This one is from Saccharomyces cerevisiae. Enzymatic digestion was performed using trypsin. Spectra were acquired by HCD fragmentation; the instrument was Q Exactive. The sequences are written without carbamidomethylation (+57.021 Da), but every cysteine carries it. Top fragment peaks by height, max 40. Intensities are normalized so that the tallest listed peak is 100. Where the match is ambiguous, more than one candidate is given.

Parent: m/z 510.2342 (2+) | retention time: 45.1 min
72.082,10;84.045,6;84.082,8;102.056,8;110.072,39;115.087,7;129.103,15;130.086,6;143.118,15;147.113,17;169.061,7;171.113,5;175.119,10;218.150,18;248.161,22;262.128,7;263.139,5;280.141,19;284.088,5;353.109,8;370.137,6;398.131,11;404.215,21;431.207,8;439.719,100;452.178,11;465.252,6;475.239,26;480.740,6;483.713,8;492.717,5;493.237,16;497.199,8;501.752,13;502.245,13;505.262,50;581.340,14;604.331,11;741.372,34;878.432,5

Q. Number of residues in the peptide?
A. Residues: 10.

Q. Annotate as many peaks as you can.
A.
m/z 72.08: immonium V
m/z 84.05: immonium E-H2O
m/z 84.08: immonium K-NH3
m/z 102.06: a1
m/z 129.10: y1-H2O
m/z 130.09: y1-NH3
m/z 147.11: y1
m/z 169.06: b2-H2O
m/z 218.15: y2
m/z 284.09: b3-H2O
m/z 398.13: b4-H2O
m/z 404.22: y4
m/z 497.20: b5-H2O
m/z 505.26: y5
m/z 604.33: y6

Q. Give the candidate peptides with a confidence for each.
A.
1. EGDNVTGEAK, very strong, 99%

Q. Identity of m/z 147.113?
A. You are looking at y1 at m/z 147.113, which corresponds to the last residue (K), charge 1+.

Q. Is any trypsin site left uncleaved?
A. The peptide contains none.

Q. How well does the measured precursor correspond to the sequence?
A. From the calculated m/z, 510.2356, an error of -2.8 ppm follows.

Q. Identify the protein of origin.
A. RNA-binding protein SRO9 (SRO9, P25567), residues 343 to 352.